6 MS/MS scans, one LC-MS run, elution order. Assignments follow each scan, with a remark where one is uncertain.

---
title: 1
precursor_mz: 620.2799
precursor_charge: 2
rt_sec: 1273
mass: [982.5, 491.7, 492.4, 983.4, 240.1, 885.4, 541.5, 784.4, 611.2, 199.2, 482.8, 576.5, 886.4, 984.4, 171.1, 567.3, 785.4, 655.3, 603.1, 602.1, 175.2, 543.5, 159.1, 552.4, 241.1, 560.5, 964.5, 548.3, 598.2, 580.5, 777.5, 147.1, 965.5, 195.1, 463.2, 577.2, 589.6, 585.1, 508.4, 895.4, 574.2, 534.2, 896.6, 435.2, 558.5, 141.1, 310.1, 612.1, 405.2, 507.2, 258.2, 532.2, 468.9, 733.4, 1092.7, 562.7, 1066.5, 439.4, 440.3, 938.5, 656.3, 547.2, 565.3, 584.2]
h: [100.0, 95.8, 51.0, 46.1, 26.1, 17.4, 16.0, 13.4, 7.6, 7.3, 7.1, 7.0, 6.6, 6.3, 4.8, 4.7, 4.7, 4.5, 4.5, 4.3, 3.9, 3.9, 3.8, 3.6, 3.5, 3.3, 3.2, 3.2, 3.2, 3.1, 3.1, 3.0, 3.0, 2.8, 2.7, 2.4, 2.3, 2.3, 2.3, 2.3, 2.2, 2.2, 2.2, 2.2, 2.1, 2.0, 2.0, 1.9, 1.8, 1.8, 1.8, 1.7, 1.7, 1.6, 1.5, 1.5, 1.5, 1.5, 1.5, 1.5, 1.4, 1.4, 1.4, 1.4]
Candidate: GTVPTEM(+31.99)STER
ID confidence: high
Competing matches: none
Mods: dioxidation on M7; Theoretical neutral mass: 1238.5449 Da; Share of listed intensity explained: 75%; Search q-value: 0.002
Marked peaks:
- 982.5: y8
- 491.7: y8++
- 492.4: y4
- 983.4: y8 13C
- 240.1: b3-H2O
- 885.4: y7
- 541.5: y9++
- 784.4: y6
- 886.4: y7 13C
- 567.3: b6-H2O
- 785.4: y6 13C
- 655.3: y5
- 175.2: y1
- 159.1: b2
- 964.5: y8-H2O
- 141.1: b2-H2O
- 258.2: b3
- 656.3: y5 13C

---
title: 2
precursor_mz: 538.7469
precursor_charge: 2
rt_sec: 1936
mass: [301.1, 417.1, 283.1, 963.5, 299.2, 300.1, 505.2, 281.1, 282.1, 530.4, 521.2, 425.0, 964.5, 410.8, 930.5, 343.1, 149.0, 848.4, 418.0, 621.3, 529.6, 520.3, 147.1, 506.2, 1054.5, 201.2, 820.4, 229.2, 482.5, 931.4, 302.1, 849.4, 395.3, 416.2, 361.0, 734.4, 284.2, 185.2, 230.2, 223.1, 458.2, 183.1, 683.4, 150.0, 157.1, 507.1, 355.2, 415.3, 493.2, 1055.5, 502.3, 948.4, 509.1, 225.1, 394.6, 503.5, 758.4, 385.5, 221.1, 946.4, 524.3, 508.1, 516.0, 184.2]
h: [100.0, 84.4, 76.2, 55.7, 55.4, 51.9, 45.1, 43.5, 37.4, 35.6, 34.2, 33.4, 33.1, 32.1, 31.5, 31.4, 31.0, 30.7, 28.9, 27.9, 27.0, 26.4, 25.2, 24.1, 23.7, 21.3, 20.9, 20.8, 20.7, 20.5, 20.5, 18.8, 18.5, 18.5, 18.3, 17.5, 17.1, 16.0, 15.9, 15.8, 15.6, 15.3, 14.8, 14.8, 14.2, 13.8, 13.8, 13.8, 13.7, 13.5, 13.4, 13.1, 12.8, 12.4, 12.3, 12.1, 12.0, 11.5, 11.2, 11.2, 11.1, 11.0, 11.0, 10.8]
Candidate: LDNIYSSDK with a sodium ion in place of a proton (+21.982 Da); the site is not settled
ID confidence: high
Competing matches: none
Marked peaks:
- 963.5: y8
- 425.0: y7++
- 964.5: y8 13C
- 930.5: b8
- 343.1: b3
- 848.4: y7
- 621.3: y5
- 147.1: y1
- 201.2: a2
- 229.2: b2
- 482.5: y8++
- 931.4: b8 13C
- 849.4: y7 13C
- 734.4: y6
- 284.2: y2
- 458.2: y4
- 946.4: y8-NH3

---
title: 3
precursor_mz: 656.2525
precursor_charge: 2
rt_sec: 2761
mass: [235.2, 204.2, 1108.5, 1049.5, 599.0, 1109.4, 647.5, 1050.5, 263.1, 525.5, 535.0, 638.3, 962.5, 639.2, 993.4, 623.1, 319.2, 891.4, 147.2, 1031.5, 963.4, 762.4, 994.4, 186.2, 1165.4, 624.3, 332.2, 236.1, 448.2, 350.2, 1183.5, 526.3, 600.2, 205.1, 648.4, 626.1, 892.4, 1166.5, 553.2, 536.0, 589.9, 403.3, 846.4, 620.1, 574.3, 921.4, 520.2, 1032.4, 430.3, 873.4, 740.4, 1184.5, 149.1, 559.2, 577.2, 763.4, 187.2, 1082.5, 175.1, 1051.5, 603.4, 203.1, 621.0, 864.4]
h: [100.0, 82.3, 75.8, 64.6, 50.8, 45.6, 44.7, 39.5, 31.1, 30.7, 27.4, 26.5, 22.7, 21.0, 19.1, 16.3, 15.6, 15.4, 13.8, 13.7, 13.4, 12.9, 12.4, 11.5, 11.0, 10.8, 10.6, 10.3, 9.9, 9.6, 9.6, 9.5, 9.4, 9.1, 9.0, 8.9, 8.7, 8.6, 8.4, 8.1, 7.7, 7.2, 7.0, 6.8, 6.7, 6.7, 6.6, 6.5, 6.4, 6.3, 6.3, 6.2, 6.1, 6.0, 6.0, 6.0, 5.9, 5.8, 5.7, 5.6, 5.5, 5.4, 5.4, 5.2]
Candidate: DFSAEYEEDGK plus a sodium ion in place of a proton (+21.982 Da), site not determined
ID confidence: high
Competing matches: none
Marked peaks:
- 235.2: a2
- 204.2: y2
- 1108.5: b9
- 1049.5: y9
- 599.0: y10++
- 1109.4: b9 13C
- 647.5: precursor-H2O++
- 1050.5: y9 13C
- 263.1: b2
- 525.5: y9++
- 962.5: y8
- 993.4: b8
- 319.2: y3
- 891.4: y7
- 147.2: y1
- 1031.5: y9-H2O
- 963.4: y8 13C
- 762.4: y6
- 994.4: b8 13C
- 186.2: y2-H2O
- 1165.4: b10
- 332.2: b3-H2O
- 448.2: y4
- 350.2: b3
- 892.4: y7 13C
- 1166.5: b10 13C
- 589.9: y10-H2O++
- 403.3: b4-H2O
- 846.4: b7-H2O
- 430.3: y4-H2O
- 873.4: y7-H2O
- 763.4: y6 13C
- 864.4: b7

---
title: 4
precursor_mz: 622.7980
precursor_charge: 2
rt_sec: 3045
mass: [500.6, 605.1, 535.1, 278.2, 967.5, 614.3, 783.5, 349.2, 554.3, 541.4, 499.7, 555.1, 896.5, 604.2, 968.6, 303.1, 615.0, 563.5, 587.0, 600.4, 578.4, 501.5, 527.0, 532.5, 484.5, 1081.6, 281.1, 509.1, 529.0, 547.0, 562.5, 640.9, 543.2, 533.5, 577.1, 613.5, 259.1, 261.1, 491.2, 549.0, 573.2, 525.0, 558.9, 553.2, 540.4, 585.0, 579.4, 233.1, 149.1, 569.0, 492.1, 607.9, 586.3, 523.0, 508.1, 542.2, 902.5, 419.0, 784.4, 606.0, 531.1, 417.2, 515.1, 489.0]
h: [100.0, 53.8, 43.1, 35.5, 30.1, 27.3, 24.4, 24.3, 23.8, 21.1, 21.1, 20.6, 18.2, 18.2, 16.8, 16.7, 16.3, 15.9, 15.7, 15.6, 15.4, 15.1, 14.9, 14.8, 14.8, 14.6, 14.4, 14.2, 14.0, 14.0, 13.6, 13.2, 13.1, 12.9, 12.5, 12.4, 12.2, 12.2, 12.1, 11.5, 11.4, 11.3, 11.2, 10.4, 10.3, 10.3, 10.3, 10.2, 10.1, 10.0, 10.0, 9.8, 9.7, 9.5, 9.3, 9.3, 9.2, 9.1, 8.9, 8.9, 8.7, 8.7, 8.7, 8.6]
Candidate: YNALDLTNNGK, carrying a sodium ion in place of a proton (+21.982 Da) at an undetermined site
ID confidence: high
Competing matches: none
Marked peaks:
- 278.2: b2
- 967.5: y9
- 783.5: y7
- 349.2: b3
- 541.4: y10++
- 896.5: y8
- 968.6: y9 13C
- 484.5: y9++
- 1081.6: y10
- 261.1: b2-NH3
- 784.4: y7 13C

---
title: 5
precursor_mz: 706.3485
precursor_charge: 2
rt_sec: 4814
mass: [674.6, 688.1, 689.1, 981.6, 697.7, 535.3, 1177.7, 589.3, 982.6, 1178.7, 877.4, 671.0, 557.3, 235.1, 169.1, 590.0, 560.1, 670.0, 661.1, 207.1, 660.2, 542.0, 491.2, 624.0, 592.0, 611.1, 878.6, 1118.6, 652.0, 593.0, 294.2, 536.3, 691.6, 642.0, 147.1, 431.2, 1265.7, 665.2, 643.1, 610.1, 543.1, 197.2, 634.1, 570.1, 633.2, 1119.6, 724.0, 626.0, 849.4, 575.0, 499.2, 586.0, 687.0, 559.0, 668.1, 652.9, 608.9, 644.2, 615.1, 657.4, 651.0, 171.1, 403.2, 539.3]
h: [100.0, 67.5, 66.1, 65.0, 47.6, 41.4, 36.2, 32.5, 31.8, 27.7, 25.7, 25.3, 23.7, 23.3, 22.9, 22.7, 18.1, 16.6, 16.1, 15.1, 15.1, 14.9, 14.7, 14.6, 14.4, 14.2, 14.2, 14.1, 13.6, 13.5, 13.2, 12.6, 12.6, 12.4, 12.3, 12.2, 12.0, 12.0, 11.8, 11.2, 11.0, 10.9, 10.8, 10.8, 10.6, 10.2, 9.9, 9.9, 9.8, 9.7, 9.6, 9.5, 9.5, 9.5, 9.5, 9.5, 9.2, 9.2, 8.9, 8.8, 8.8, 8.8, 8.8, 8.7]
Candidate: M(+15.99)SPVPDLVPGSFK with a sodium ion in place of a proton (+21.982 Da); the site is not settled
ID confidence: high
Competing matches: none
Marked peaks:
- 981.6: y9
- 697.7: precursor-H2O++
- 535.3: y5
- 1177.7: y11
- 589.3: y11++
- 982.6: y9 13C
- 1178.7: y11 13C
- 877.4: b8
- 235.1: b2
- 207.1: a2
- 878.6: b8 13C
- 1118.6: b11
- 294.2: y2
- 536.3: y5 13C
- 147.1: y1
- 431.2: b4
- 1265.7: b12
- 665.2: b6
- 633.2: y12++
- 1119.6: b11 13C
- 849.4: a8
- 403.2: a4

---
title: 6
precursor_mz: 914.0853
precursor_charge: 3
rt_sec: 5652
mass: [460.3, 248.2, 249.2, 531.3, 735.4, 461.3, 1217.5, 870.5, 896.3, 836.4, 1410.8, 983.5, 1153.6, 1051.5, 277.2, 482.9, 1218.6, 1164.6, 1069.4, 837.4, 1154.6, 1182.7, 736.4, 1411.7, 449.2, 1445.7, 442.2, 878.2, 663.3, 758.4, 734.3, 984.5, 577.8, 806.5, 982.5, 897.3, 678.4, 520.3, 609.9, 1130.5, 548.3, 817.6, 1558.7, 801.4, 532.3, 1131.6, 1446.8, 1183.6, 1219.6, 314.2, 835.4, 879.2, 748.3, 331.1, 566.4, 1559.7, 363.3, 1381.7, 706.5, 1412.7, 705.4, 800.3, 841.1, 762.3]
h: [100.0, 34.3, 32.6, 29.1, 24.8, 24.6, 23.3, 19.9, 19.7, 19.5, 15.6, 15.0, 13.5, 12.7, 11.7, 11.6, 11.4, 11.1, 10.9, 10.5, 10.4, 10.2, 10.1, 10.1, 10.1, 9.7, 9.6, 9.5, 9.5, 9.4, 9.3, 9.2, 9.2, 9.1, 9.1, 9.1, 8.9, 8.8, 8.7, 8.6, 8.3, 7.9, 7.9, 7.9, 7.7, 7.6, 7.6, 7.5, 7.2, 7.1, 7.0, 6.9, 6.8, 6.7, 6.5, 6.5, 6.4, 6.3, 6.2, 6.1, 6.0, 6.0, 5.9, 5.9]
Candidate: YLGDVDATM(+15.99)SILDISMM(+31.99)TGFAPDTK
ID confidence: low
Competing matches: YLGDVDATM(+15.99)SILDISM(+31.99)MTGFAPDTK - low
Marked peaks for the leading candidate:
- 460.3: y4
- 248.2: y2
- 531.3: y5
- 735.4: y7
- 461.3: y4 13C
- 1217.5: y11
- 836.4: y8
- 1410.8: b13
- 1051.5: b10-H2O
- 277.2: b2
- 1218.6: y11 13C
- 1164.6: b11-H2O
- 1069.4: b10
- 837.4: y8 13C
- 1182.7: b11
- 736.4: y7 13C
- 1411.7: b13 13C
- 449.2: b4
- 1445.7: y13
- 442.2: y4-H2O
- 663.3: b6
- 734.3: b7
- 982.5: b9
- 678.4: y6
- 520.3: a5
- 1130.5: y10
- 548.3: b5
- 1558.7: y14
- 532.3: y5 13C
- 1131.6: y10 13C
- 1446.8: y13 13C
- 1183.6: b11 13C
- 835.4: b8
- 1559.7: y14 13C
- 363.3: y3
- 762.3: b14++

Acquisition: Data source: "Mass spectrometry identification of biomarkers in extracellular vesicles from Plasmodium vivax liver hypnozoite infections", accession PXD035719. Sample details: material: plasma extracellular vesicles. enzyme=trypsin. The instrument in this experiment was Orbitrap Fusion Lumos; ions were fragmented by HCD. Fragments were measured at unit resolution, so match them within 0.5 m/z.